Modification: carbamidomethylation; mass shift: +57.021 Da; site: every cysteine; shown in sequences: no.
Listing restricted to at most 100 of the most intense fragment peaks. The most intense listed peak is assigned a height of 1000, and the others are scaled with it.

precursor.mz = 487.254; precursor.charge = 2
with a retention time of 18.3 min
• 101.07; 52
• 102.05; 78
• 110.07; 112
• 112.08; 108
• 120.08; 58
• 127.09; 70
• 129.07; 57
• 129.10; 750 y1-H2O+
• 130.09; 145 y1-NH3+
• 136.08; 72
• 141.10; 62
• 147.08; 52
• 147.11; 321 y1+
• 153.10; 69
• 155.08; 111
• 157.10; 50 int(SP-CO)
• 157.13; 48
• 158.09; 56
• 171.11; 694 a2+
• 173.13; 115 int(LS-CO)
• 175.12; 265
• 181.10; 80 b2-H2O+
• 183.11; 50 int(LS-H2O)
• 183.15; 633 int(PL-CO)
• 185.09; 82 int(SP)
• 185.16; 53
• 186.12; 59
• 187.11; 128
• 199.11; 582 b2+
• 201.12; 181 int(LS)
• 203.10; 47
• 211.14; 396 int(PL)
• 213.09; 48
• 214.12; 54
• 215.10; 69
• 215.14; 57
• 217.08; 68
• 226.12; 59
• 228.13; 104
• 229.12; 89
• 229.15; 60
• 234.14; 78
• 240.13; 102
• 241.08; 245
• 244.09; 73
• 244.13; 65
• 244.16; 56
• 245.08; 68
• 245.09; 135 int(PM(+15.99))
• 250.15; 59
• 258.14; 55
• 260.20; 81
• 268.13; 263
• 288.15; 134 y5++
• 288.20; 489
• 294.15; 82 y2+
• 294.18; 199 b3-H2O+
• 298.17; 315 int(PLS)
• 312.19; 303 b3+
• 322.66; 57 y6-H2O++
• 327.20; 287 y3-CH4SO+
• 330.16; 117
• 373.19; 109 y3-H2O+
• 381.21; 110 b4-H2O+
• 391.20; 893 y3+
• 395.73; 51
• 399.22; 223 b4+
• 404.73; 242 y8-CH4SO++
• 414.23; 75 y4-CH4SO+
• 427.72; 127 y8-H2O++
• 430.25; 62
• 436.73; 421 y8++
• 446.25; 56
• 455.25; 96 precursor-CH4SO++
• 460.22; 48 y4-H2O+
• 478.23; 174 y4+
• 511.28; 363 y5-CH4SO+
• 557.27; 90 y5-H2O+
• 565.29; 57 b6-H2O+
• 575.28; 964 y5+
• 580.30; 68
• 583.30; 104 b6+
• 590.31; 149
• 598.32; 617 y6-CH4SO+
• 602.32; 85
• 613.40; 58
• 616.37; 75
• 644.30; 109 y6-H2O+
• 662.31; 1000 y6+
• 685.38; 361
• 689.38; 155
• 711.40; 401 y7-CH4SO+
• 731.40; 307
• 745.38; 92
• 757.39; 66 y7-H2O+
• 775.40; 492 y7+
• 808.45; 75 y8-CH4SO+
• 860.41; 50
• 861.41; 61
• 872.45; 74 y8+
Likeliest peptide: TPLSPSPM(+15.99)K (99%)
Monoisotopic mass: 972.4950 Da; Backbone bonds with an ion: 8 of 8; From protein: Cytospin-A (SPECC1L, Q69YQ0); Location: 865-873; Residues whose order the peaks leave open: none

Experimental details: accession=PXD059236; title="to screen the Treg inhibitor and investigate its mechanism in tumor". Sample: Homo sapiens. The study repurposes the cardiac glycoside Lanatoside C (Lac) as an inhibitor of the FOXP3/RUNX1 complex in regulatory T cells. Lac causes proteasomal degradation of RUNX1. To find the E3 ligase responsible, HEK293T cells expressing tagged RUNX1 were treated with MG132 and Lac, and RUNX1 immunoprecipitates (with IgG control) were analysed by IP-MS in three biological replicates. Recorded for this sample: strain: HEK293T expressing RUNX1-Clu-Myc; genotype: overexpression of RUNX1-Clu-Myc; treatment: MG132 then Lanatoside C; dose: MG132 5 µM; time: MG132 1 h, then Lanatoside C 6 h. Peptides were produced with trypsin as the protease. Spectra were acquired by HCD fragmentation; the instrument was Orbitrap Fusion Lumos.